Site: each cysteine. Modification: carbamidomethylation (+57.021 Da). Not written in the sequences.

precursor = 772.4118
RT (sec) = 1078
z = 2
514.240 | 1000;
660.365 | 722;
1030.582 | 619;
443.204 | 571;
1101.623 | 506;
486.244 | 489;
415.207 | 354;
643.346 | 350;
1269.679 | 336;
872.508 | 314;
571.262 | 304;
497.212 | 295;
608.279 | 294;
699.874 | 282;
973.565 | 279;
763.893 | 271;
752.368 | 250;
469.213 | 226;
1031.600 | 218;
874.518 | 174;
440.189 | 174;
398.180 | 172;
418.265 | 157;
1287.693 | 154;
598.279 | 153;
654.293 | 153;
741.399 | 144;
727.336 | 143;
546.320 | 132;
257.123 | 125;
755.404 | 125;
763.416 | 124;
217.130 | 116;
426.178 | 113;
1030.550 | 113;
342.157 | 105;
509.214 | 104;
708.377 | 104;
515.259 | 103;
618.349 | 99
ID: AGQWAGTVLNGAGTLK (confidence 0.99)
Modifications: none | Chemical formula: C68H110N20O21 | Calculated mass: 1542.8154 Da | Precursor error: -4.1 ppm | Bond coverage: 9 of 15 | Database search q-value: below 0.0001
Peak annotations: 257.12 = b3, 415.21 = a4, 418.27 = y4, 426.18 = b4-NH3, 443.20 = b4, 486.24 = a5, 497.21 = b5-NH3, 514.24 = b5, 546.32 = y6, 571.26 = b6, 643.35 = y7-NH3, 654.29 = b7-H2O, 660.37 = y7, 699.87 = y14-NH3^2, 708.38 = y14^2, 763.42 = parent-H2O^2, 763.89 = parent-NH3^2, 872.51 = y9, 973.57 = y10, 1030.58 = y11, 1101.62 = y12, 1269.68 = y13-H2O, 1287.69 = y13

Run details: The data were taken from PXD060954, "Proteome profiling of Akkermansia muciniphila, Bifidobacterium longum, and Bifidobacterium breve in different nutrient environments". The sample was sourced from Akkermansia muciniphila ATCC BAA-835. Sample details: strain: ATCC BAA-835; treatment: monoculture; medium: BHI base medium; material: cell pellet; time: 24 h. Digest: trypsin. MS instrument: timsTOF Pro.